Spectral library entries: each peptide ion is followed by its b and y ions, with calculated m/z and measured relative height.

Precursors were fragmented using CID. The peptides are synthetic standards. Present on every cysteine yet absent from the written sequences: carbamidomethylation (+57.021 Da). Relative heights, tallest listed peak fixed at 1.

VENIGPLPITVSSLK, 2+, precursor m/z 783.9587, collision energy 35
229.1183 | 0.012 b2+ / 260.1969 | 0.002 y2+ / 343.1612 | 0.118 b3+ / 347.2289 | 0.005 y3+
374.2342 | 0.001 y7++ / 422.7606 | 0.003 y8++ / 434.2609 | 0.048 y4+ / 456.2453 | 0.124 b4+
479.3026 | 0.002 y9++ / 513.2667 | 0.101 b5+ / 527.8290 | 0.007 y10++ / 533.3293 | 0.010 y5+
556.3397 | 0.026 y11++ / 610.3195 | 0.002 b6+ / 612.8817 | 0.019 y12++ / 634.3770 | 0.065 y6+
669.9032 | 0.152 y13++ / 723.4036 | 0.049 b7+ / 734.4245 | 0.013 y14++ / 747.4611 | 0.004 y7+
820.4564 | 0.001 b8+ / 844.5139 | 0.187 y8+ / 933.5404 | 0.031 b9+ / 957.5979 | 0.010 y9+
1034.5880 | 0.008 b10+ / 1054.6506 | 0.659 y10+ / 1111.6721 | 1.000 y11+ / 1133.6565 | 0.033 b11+
1220.6885 | 0.007 b12+ / 1224.7562 | 0.078 y12+ / 1307.7206 | 0.004 b13+ / 1338.7991 | 0.020 y13+
1420.8046 | 0.013 b14+ / 1467.8417 | 0.001 y14+

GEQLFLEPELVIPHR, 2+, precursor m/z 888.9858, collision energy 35
312.1779 | 0.008 y2+ / 315.1299 | 0.029 b3+ / 409.2306 | 0.436 y3+ / 428.2140 | 0.036 b4+
432.2585 | 0.002 y7++ / 480.7849 | 0.002 y8++ / 522.3147 | 0.208 y4+ / 545.3062 | 0.004 y9++
575.2824 | 0.072 b5+ / 601.8482 | 0.001 y10++ / 621.3831 | 0.065 y5+ / 675.3824 | 0.013 y11++
688.3665 | 0.127 b6+ / 731.9245 | 0.027 y12++ / 734.4672 | 0.042 y6+ / 795.9537 | 0.055 y13++
817.4091 | 0.333 b7+ / 860.4750 | 0.008 y14++ / 863.5098 | 0.019 y7+ / 914.4618 | 0.007 b8+
960.5625 | 1.000 y8+ / 1043.5044 | 0.022 b9+ / 1089.6051 | 0.406 y9+ / 1156.5885 | 0.051 b10+
1202.6892 | 0.316 y10+ / 1255.6569 | 0.190 b11+ / 1349.7576 | 0.135 y11+ / 1368.7410 | 0.382 b12+
1462.8417 | 0.021 y12+ / 1465.7937 | 0.008 b13+ / 1590.9003 | 0.001 y13+ / 1602.8527 | 0.028 b14+

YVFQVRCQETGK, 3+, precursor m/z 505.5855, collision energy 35
147.1128 | 0.001 y1+ / 204.1343 | 0.001 y2+ / 217.6159 | 0.001 y4++ / 263.1390 | 0.094 b2+
305.1819 | 0.004 y3+ / 361.6605 | 0.001 y6++ / 397.2214 | 0.003 b6++ / 410.2074 | 0.007 b3+
434.2245 | 0.002 y4+ / 439.7111 | 0.015 y7++ / 477.2367 | 0.005 b7++ / 489.2453 | 0.035 y8++
538.2660 | 0.005 b4+ / 541.2660 | 0.002 b8++ / 553.2746 | 0.041 y9++ / 562.2831 | 0.001 y5+
605.7873 | 0.004 b9++ / 626.8088 | 1.000 y10++ / 637.3344 | 0.004 b5+ / 656.3112 | 0.001 b10++
676.3430 | 0.053 y11++ / 684.8219 | 0.001 b11++ / 722.3138 | 0.004 y6+ / 793.4355 | 0.001 b6+
953.4662 | 0.001 b7+ / 977.4833 | 0.001 y8+

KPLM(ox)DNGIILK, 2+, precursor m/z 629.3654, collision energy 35
226.1550 | 0.062 b2+ / 260.1969 | 0.190 y2+ / 272.1969 | 0.008 y5++ / 301.1544 | 0.011 b5++
329.2183 | 0.009 y6++ / 339.2391 | 0.037 b3+ / 358.1758 | 0.023 b6++ / 373.2809 | 0.124 y3+
443.2286 | 0.005 b8++ / 486.2745 | 0.052 b4+ / 486.3650 | 0.052 y4+ / 499.7706 | 0.043 b9++
543.3865 | 0.103 y5+ / 556.3126 | 0.100 b10++ / 565.3179 | 0.647 y10++ / 601.3014 | 1.000 b5+
657.4294 | 0.226 y6+ / 715.3444 | 0.077 b6+ / 772.3658 | 0.098 b7+ / 772.4564 | 0.098 y7+
885.4499 | 0.192 b8+ / 919.4918 | 0.123 y8+ / 998.5339 | 0.381 b9+ / 1032.5758 | 0.113 y9+
1111.6180 | 0.227 b10+ / 1129.6285 | 0.213 y10+

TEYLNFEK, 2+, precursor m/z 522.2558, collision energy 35
147.1128 | 0.001 y1+ / 231.0975 | 0.298 b2+ / 269.1370 | 0.001 y4++ / 276.1554 | 0.011 y2+
325.6790 | 0.001 y5++ / 394.1609 | 0.082 b3+ / 407.2107 | 0.029 y6++ / 423.2238 | 0.030 y3+
507.2449 | 0.053 b4+ / 537.2667 | 0.100 y4+ / 621.2878 | 0.009 b5+ / 650.3508 | 0.162 y5+
768.3563 | 0.007 b6+ / 813.4141 | 1.000 y6+ / 897.3989 | 0.019 b7+ / 942.4567 | 0.014 y7+

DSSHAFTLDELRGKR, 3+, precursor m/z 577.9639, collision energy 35
175.1190 | 0.096 y1+ / 203.0663 | 0.004 b2+ / 214.0822 | 0.001 b4++ / 258.6719 | 0.002 y4++
290.0983 | 0.002 b3+ / 303.2139 | 0.009 y2+ / 315.2139 | 0.300 y5++ / 323.1350 | 0.002 b6++
360.2354 | 0.042 y3+ / 373.6588 | 0.008 b7++ / 379.7352 | 0.521 y6++ / 427.1572 | 0.138 b4+
430.2009 | 0.002 b8++ / 437.2487 | 0.034 y7++ / 487.7143 | 0.005 b9++ / 493.7907 | 0.060 y8++
498.1943 | 0.205 b5+ / 516.3365 | 0.012 y4+ / 544.3146 | 0.278 y9++ / 552.2357 | 0.032 b10++
617.8488 | 0.804 y10++ / 629.4205 | 0.015 y5+ / 645.2627 | 0.108 b6+ / 653.3673 | 1.000 y11++
686.8282 | 0.025 b12++ / 715.3389 | 0.132 b13++ / 721.8968 | 0.433 y12++ / 746.3104 | 0.029 b7+
758.4631 | 0.027 y6+ / 765.4128 | 0.274 y13++ / 779.3864 | 0.388 b14++ / 808.9288 | 0.004 y14++
859.3945 | 0.020 b8+ / 873.4901 | 0.004 y7+ / 974.4214 | 0.114 b9+ / 986.5742 | 0.001 y8+
1087.6218 | 0.004 y9+ / 1103.4640 | 0.076 b10+ / 1216.5481 | 0.005 b11+ / 1234.6902 | 0.001 y10+

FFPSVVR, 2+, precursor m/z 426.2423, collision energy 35
175.1190 | 0.004 y1+ / 230.6475 | 0.001 y4++ / 274.1874 | 0.005 y2+ / 279.1739 | 0.395 y5++
295.1441 | 0.544 b2+ / 352.7081 | 0.007 y6++ / 373.2558 | 0.006 y3+ / 392.1969 | 0.005 b3+
460.2878 | 0.016 y4+ / 479.2289 | 0.002 b4+ / 557.3406 | 1.000 y5+ / 578.2973 | 0.004 b5+
677.3657 | 0.004 b6+ / 704.4090 | 0.004 y6+

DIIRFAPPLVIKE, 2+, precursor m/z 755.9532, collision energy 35
229.1183 | 0.002 b2+ / 276.1554 | 0.119 y2+ / 342.2024 | 0.004 b3+ / 349.7260 | 0.002 y6++
358.7081 | 0.005 b6++ / 389.2395 | 0.115 y3+ / 398.2524 | 0.005 y7++ / 407.2345 | 0.130 b7++
455.7609 | 0.179 b8++ / 488.3079 | 0.048 y4+ / 498.3035 | 0.073 b4+ / 507.3051 | 0.001 y9++
585.3557 | 0.011 y10++ / 601.3920 | 0.025 y5+ / 618.3792 | 0.079 b11++ / 641.8977 | 0.016 y11++
645.3719 | 0.034 b5+ / 682.4266 | 0.011 b12++ / 698.4398 | 0.162 y12++ / 698.4447 | 0.162 y6+
716.4090 | 0.568 b6+ / 795.4974 | 0.339 y7+ / 813.4617 | 0.058 b7+ / 866.5346 | 0.027 y8+
910.5145 | 0.012 b8+ / 1013.6030 | 0.030 y9+ / 1023.5986 | 0.498 b9+ / 1122.6670 | 1.000 b10+
1169.7041 | 0.007 y10+ / 1235.7511 | 0.917 b11+ / 1282.7882 | 0.004 y11+ / 1363.8461 | 0.008 b12+

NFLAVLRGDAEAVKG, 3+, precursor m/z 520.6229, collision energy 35
152.1050 | 0.001 y3++ / 204.1343 | 0.004 y2+ / 252.1448 | 0.001 y5++ / 262.1186 | 0.126 b2+
303.2027 | 0.004 y3+ / 345.1768 | 0.003 y7++ / 374.2398 | 0.011 y4+ / 375.2027 | 0.102 b3+
407.7503 | 0.023 b7++ / 436.2610 | 0.005 b8++ / 446.2398 | 0.062 b4+ / 451.7382 | 0.030 y9++
493.7745 | 0.013 b9++ / 503.2824 | 0.106 y5+ / 508.2802 | 0.054 y10++ / 529.2931 | 0.008 b10++
545.3082 | 0.010 b5+ / 557.8144 | 0.084 y11++ / 574.3195 | 0.012 y6+ / 593.3329 | 0.308 y12++
593.8144 | 0.237 b11++ / 629.3329 | 0.010 b12++ / 649.8750 | 1.000 y13++ / 658.3923 | 0.011 b6+
678.8671 | 0.004 b13++ / 689.3464 | 0.098 y7+ / 723.4092 | 0.024 y14++ / 746.3679 | 0.024 y8+
814.4934 | 0.002 b7+ / 871.5148 | 0.001 b8+ / 986.5418 | 0.001 b9+ / 1257.6586 | 0.001 b12+